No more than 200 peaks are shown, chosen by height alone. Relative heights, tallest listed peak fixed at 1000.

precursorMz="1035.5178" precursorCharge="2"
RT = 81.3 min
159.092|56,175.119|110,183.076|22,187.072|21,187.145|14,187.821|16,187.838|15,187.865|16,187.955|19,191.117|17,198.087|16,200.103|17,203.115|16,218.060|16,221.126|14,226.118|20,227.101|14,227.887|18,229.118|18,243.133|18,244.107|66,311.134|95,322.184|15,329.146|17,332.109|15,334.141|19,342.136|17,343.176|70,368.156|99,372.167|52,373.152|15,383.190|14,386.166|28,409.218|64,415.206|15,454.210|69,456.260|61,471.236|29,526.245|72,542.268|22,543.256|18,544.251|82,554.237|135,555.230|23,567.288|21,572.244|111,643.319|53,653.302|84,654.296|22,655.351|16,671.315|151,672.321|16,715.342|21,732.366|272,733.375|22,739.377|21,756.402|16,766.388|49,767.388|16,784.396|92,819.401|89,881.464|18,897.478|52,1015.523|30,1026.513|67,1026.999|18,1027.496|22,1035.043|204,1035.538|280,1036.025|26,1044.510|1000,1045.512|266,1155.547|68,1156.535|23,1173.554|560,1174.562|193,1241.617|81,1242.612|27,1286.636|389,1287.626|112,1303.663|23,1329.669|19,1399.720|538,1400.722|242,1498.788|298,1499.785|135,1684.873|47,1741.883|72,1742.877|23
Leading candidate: EAQGWVLIEPQSPPESFR
Probability: 0.99
Modifications: none
Molecular formula: C94H140N24O29
Calculated monoisotopic mass: 2069.0218 Da
Mass error: -0.4 ppm
Matched intensity: 81%
Bond coverage: 12 of 17
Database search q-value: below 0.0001
From protein: DUF4340 domain-containing protein (MXAN_0446, Q1DF57)
Position in protein: 349-366
Observed mass: 2069.021 Da
Fragment matches: 159.09 immonium W | 175.12 y1 | 183.08 b2-H2O | 200.10 AQ internal | 226.12 PQ internal | 227.10 EP internal | 243.13 IE internal | 244.11 GW internal | 311.13 b3-H2O | 322.18 y2 | 329.15 b3 | 343.18 GWV internal | 368.16 b4-H2O | 372.17 QGW internal | 386.17 b4 | 409.22 y3 | 456.26 GWVL internal | 471.24 QGWV internal | 544.25 a5 | 554.24 b5-H2O | 572.24 b5 | 643.32 a6 | 653.30 b6-H2O | 654.30 b6-NH3 | 671.32 b6 | 672.32 b6 iso1 | 715.34 y6-NH3 | 732.37 y6 | 733.38 y6 iso1 | 756.40 a7 | 766.39 b7-H2O | 767.39 b7-H2O iso1 | 784.40 b7 | 819.40 y7 | 897.48 b8 | 1026.51 b9 | 1027.00 prec-NH3++ | 1027.50 prec-NH3++ iso1 | 1044.51 y9 | 1045.51 y9 iso1 | 1155.55 y10-H2O | 1156.54 y10-NH3 | 1173.55 y10 | 1174.56 y10 iso1 | 1286.64 y11 | 1399.72 y12 | 1400.72 y12 iso1 | 1498.79 y13 | 1499.79 y13 iso1 | 1684.87 y14 | 1741.88 y15 | 1742.88 y15 iso1

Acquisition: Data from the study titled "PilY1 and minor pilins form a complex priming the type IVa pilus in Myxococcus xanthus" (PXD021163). Biological source: Myxococcus xanthus DK 1622. The sample: strain: DK1622 derivative. The enzyme used for digestion was trypsin. Instrument of acquisition: Q Exactive.